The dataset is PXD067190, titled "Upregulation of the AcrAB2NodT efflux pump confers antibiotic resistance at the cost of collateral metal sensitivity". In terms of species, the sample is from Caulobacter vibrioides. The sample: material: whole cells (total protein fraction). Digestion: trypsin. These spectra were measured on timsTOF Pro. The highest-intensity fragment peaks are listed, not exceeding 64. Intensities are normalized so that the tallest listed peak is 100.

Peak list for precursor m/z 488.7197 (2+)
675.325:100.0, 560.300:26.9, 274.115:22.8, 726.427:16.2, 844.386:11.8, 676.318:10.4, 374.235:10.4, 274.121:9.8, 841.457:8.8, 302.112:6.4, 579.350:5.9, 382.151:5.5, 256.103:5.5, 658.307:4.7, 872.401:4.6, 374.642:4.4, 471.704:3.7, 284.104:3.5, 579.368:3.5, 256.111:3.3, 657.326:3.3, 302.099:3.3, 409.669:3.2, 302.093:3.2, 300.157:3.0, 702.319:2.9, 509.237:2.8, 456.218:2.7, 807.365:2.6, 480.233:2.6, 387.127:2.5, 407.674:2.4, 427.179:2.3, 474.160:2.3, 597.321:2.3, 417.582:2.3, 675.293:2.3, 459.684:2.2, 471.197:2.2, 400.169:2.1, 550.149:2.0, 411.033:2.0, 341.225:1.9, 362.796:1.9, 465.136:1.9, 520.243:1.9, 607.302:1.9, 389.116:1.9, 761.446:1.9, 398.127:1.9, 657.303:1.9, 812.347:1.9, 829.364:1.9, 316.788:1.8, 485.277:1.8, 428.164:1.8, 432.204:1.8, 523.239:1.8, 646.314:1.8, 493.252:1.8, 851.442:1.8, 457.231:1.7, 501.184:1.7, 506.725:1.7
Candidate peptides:
1) DWDGEIGGK 95%
Modifications: none | Formula: C42H61N11O16 | Precursor error: -5.0 ppm | Explained intensity: 52% | Cleavages seen: 4 of 8 | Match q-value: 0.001 | Observed mass: 975.425 Da | Termini: one end was not made by the enzyme | Residues the ladder does not order: D1-W2, I6-K9
Fragment assignments:
y4 374.235
y6 560.300
y7 675.325
b2 302.112
b4 474.160
y7-NH3 658.307
y8-NH3 844.386
b2-H2O 284.104
a2 274.115